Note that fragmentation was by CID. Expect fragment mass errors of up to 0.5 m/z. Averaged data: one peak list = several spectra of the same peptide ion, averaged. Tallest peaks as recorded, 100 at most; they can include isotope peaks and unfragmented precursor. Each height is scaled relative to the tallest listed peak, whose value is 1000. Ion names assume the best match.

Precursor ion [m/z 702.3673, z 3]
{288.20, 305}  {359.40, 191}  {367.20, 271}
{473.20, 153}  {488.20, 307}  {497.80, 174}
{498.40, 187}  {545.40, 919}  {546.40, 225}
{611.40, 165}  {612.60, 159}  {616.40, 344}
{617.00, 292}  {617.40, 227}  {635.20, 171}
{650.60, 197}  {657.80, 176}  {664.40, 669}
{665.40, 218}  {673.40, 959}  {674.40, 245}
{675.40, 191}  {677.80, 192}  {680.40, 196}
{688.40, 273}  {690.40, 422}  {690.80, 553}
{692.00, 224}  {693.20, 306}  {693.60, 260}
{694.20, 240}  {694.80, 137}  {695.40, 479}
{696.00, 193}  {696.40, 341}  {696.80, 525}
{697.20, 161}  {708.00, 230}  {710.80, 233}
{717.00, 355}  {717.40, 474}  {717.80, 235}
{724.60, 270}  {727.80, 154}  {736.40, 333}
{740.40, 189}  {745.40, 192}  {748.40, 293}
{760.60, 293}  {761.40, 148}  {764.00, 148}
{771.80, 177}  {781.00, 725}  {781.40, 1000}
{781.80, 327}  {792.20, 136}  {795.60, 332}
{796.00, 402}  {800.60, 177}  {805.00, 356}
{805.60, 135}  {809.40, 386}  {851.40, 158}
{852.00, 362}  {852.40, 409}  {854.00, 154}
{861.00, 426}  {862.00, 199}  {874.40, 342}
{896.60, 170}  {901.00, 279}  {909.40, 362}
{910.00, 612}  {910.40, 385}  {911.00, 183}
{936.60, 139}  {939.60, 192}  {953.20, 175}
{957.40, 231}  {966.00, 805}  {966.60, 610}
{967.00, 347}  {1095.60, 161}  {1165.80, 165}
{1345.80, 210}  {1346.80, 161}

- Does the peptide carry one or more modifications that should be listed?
  No, none to report.

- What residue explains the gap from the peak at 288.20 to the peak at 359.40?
  The peaks are 71.20 apart, matching alanine (A) with residue mass 71.04.

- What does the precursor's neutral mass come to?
  It comes to 2104.080 Da, via (m/z − 1.00728) × 3.

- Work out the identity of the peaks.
  288.20 -> y2, 359.40 -> y3, 488.20 -> y4, 545.40 -> y5, 616.40 -> y6, 673.40 -> y7, 760.60 -> y8, 861.00 -> y16^2, 953.20 -> y18^2, 498.40 -> b5, 611.40 -> b6, 1095.60 -> b10, 1345.80 -> b12, 717.00 -> b13^2, 745.40 -> b14^2, 781.00 -> b15^2, 809.40 -> b16^2, 874.40 -> b17^2, 909.40 -> b18^2, 966.00 -> b19^2, 367.20 -> b4-H2O, 664.40 -> b12-H2O^2, 708.00 -> b13-H2O^2, 736.40 -> b14-H2O^2, 800.60 -> b16-H2O^2, 939.60 -> a9, 696.80 -> precursor-H2O^3, 546.40 -> y5 M+1, 674.40 -> y7 M+1, 761.40 -> y8 M+1, 1346.80 -> b12 M+1

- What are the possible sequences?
  EAAIILQDLQSYSGAGEAIR [confident, 99%]

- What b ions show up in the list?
  b5, b6, b10, b12, b13, b14, b15, b16, b17, b18 and b19.